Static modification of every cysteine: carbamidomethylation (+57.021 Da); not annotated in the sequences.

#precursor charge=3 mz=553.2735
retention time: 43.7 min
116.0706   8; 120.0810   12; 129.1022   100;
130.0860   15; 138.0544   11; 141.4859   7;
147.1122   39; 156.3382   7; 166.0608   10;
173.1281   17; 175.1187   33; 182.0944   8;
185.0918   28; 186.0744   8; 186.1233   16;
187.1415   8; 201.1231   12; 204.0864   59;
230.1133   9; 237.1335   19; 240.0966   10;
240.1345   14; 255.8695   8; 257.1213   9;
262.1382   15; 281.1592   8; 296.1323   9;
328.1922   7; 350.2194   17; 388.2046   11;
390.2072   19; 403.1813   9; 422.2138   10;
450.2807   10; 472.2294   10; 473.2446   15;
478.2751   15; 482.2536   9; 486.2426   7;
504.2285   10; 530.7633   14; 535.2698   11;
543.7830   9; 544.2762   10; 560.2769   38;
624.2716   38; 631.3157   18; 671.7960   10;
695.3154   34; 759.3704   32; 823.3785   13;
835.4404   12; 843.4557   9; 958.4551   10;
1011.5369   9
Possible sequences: {"VHLQTQQQASM(ox)GASR": "99%"}
Theoretical neutral mass: 1656.8002 Da
Error: -0.9 ppm
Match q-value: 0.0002
Precursor neutral mass: 1656.799 Da
Fragment assignments: y1 at 175.1187; y4 at 390.2072; y6 at 624.2716; y7 at 695.3154; y8 at 823.3785; b2 at 237.1335; b3 at 350.2194; b4 at 478.2751; b7 at 835.4404; b8 2+ at 482.2536; y6-CH4SO at 560.2769; y7-CH4SO at 631.3157; y8-CH4SO at 759.3704; y8-H2O 2+ at 403.1813; b5-H2O 2+ at 281.1592; b8-H2O 2+ at 473.2446; a4 at 450.2807

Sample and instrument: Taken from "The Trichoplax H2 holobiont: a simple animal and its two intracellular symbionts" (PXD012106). The sample was sourced from Trichoplax sp. H2. Sample details: material: whole animals. Peptides were produced with trypsin as the protease. Fragmentation by HCD; spectra measured on Q Exactive.